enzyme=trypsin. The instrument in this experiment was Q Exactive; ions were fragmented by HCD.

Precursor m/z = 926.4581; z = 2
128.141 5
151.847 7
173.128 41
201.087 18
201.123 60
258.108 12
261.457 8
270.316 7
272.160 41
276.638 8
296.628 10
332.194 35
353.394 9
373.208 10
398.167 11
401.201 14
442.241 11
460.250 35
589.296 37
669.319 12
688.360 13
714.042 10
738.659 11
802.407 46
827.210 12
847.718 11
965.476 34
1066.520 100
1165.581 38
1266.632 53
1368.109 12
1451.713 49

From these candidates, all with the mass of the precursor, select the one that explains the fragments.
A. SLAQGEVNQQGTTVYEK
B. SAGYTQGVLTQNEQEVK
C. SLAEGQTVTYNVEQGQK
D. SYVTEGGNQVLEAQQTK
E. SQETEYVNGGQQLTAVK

SLAEGQTVTYNVEQGQK, candidate C.

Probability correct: 0.99
Annotation: 332.194 is y3+, 460.250 is y4+, 589.296 is y5+, 688.360 is y6+, 802.407 is y7+, 965.476 is y8+, 1066.520 is y9+, 1165.581 is y10+, 1266.632 is y11+, 1451.713 is y13+, 201.123 is b2+, 272.160 is b3+, 401.201 is b4+, 442.241 is y4-H2O+, 669.319 is b7-H2O+, 173.128 is a2+, 373.208 is a4+, 201.087 is internal AE, 258.108 is internal EQ